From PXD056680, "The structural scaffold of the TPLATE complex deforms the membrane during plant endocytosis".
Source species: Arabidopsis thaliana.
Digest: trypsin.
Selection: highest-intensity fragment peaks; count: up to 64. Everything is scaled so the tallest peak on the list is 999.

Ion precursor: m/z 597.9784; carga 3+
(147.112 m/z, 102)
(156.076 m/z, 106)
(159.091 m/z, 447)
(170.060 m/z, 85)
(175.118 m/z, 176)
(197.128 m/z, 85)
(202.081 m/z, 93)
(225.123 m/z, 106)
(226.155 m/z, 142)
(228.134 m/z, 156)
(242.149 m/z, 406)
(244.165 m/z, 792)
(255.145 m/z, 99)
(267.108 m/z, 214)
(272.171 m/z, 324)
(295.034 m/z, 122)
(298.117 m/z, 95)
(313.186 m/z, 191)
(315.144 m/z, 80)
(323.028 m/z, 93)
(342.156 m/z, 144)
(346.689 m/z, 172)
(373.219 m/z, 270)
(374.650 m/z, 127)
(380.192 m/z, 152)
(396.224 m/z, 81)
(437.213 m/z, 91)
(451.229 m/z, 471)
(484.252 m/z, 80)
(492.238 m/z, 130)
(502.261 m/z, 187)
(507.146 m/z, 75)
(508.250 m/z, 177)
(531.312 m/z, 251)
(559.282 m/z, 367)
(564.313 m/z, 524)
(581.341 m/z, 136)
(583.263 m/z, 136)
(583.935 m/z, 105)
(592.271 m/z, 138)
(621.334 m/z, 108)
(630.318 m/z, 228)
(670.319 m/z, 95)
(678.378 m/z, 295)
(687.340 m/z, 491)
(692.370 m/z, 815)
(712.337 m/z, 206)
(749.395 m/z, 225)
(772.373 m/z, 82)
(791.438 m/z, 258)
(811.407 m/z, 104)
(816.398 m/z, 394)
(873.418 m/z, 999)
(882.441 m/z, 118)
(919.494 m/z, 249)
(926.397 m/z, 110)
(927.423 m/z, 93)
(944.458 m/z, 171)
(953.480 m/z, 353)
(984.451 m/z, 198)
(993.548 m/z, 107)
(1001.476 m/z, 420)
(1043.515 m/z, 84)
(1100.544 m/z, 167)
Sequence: HEIALQVQWQE[Carbamidomethyl]TPR
Conf.: 70%
Marked peaks: 159.091 = immonium W | 175.118 = y1 | 228.134 = int QV | 242.149 = int LQ | 255.145 = y2-NH3 | 267.108 = b2 | 272.171 = y2 | 313.186 = int ALQ | 315.144 = int QW | 346.689 = b6++ | 373.219 = y3 | 380.192 = b3 | 396.224 = b7++ | 437.213 = y6++ | 451.229 = b4 | 492.238 = y7-H2O++ | 559.282 = y4 | 564.313 = b5 | 670.319 = y5-NH3 | 687.340 = y5 | 692.370 = b6 | 791.438 = b7 | 873.418 = y6 | 919.494 = b8 | 984.451 = y7-NH3 | 1001.476 = y7 | 1100.544 = y8